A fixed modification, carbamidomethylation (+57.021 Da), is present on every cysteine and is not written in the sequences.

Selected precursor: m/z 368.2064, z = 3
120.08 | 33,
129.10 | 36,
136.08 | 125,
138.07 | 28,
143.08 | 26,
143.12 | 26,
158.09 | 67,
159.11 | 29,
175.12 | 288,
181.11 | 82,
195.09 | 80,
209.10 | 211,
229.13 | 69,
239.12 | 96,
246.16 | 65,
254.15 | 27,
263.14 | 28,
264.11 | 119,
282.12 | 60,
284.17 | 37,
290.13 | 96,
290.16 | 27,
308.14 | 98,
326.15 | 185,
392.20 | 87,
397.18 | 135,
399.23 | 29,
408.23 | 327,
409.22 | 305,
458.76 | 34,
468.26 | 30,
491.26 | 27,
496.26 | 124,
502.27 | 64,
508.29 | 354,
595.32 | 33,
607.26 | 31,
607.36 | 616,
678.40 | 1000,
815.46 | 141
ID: VSTHAVVYAR (high)
Modified residues: none; Molecular formula: C49H79N15O14; Theoretical neutral mass: 1101.5931 Da; Precursor error: +3.9 ppm; Measured neutral mass: 1101.597 Da; Residues the ladder does not order: none
Peak labels:
y1 175.12
y2 246.16
y3 409.22
y4 508.29
y5 607.36
y6 678.40
y7 815.46
y7(2+) 408.23
y8(2+) 458.76
y9(2+) 502.27
b5 496.26
b6 595.32
y1-17 158.09
y2-17 229.13
y3-17 392.20
y4-17 491.26
a2 159.11
a5 468.26
int HA-28 181.11
int HA 209.10
int TH 239.12
int VY 263.14
int STH-18 308.14
int STH 326.15
immonium Y 136.08

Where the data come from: The sample derives from Arabidopsis thaliana. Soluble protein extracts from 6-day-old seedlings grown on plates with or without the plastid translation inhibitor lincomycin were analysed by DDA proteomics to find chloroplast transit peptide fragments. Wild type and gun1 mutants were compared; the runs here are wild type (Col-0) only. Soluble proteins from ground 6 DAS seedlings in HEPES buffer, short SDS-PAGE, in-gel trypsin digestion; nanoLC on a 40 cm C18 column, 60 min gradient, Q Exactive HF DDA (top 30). Conditions of this sample: strain: Col-0; genotype: wild type; material: seedlings (cotyledons); treatment: lincomycin; time: 6 days after sowing; extract: soluble protein fraction. Digestion: trypsin.